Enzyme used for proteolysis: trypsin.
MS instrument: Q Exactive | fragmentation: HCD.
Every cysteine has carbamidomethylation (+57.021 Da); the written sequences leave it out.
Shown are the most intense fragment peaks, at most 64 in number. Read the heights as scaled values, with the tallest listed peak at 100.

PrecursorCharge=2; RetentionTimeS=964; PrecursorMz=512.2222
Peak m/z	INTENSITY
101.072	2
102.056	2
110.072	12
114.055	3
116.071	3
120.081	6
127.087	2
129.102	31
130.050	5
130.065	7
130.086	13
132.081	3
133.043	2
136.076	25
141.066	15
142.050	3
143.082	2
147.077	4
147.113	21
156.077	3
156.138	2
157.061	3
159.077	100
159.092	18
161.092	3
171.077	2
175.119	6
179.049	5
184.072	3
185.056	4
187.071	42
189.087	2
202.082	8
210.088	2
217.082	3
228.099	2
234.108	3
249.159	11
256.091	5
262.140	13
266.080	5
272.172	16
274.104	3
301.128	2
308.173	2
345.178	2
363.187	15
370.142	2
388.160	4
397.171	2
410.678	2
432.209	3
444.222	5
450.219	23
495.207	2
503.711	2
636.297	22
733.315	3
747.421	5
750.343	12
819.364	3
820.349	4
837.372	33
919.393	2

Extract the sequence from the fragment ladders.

Since the precursor at m/z 512.2222 has charge 2+, its neutral mass is 1022.430 Da.

The y series goes from the C-terminus, and its starting value is water plus a proton (19.018):
y1 147.113: +128.095 = K
y2 262.140: +115.027 = D
y3 363.187: +101.047 = T
y4 450.219: +87.032 = S
y5 636.297: +186.078 = W
y6 750.343: +114.046 = N
y7 837.372: +87.029 = S
The whole peptide (MH+) lies 186.07 above the last y ion, matching a gap consistent with W, or A + D, or E + G

Take a proton (1.007) as the start and read the b series from the N-terminus:
b? 187.071: +186.064 = a gap consistent with W, or A + D, or E + G
b? 274.104: +87.033 = S

Putting the steps together: [186.064]SNWSTDK. This is not a full sequence.

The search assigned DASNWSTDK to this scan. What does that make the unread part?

DA weighs 186.064, for the gap of 186.064.
Peptide mass: 1022.431 Da (calculated).

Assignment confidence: 99%
Fragment annotation: a2 at 159.077; b2 at 187.071; y7 at 837.372; y1-H2O at 129.102; y4 at 450.219; y5 at 636.297; y1 at 147.113; imm W at 159.092; y3 at 363.187; y2 at 262.140; y1-NH3 at 130.086; y6 at 750.343; int SN at 202.082; b3-H2O at 256.091; y7-NH3 at 820.349; int SNW at 388.160; b3 at 274.104; y6-NH3 at 733.315; y7-H2O at 819.364; int TD at 217.082; int ST-CO at 161.092; int SN-H2O at 184.072; y4-H2O at 432.209; int NW at 301.128; int ST-H2O at 171.077; int ST at 189.087; parent-NH3 2+ at 503.711; y3-H2O at 345.178; y7-NH3 2+ at 410.678